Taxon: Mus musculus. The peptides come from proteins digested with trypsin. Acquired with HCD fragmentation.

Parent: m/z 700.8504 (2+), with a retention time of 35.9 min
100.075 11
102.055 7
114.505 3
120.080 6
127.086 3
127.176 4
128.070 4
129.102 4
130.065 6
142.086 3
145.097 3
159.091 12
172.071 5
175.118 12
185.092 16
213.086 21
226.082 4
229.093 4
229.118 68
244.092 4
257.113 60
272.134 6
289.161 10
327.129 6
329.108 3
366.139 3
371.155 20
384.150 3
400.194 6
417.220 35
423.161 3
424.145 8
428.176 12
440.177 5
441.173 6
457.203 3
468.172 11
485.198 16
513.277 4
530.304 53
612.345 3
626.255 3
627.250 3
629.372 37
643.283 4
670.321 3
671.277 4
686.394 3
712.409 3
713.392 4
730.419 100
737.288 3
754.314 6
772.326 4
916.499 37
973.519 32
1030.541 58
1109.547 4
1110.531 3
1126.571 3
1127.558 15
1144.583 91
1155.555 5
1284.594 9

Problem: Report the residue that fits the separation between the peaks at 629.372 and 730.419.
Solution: Subtraction gives 101.047, which matches the residue mass of threonine (T) (101.048).

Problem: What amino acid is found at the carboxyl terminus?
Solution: R (arginine).

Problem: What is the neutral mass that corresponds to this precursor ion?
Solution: 1399.686 Da. Working: subtract the proton mass 1.00728 from the m/z, then multiply by 2.

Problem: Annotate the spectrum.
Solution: 175.118 y(1) | 289.161 y(2) | 417.220 y(3) | 530.304 y(4) | 629.372 y(5) | 730.419 y(6) | 916.499 y(7) | 973.519 y(8) | 1030.541 y(9) | 1144.583 y(10) | 128.070 b(1) | 257.113 b(2) | 371.155 b(3) | 428.176 b(4) | 485.198 b(5) | 671.277 b(6) | 772.326 b(7) | 272.134 y(2)-NH3 | 400.194 y(3)-NH3 | 513.277 y(4)-NH3 | 612.345 y(5)-NH3 | 712.409 y(6)-H2O | 713.392 y(6)-NH3 | 1126.571 y(10)-H2O | 1127.558 y(10)-NH3 | 468.172 b(5)-NH3 | 754.314 b(7)-H2O | 100.075 a(1) | 229.118 a(2) | 457.203 a(5) | 643.283 a(6) | 172.071 internal NG | 226.082 internal EN-H2O | 229.093 internal NGG | 244.092 internal EN | 102.055 imm. E | 159.091 imm. W

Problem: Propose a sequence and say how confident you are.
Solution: [Delta:H(2)C(2)]-TENGGWTVIQNR
Probability correct: 85%
Alternative assignments: anything else - 15%

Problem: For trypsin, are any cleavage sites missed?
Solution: Zero missed sites.

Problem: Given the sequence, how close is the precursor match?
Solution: With a calculated m/z of 700.8495, the error comes to +1.3 ppm.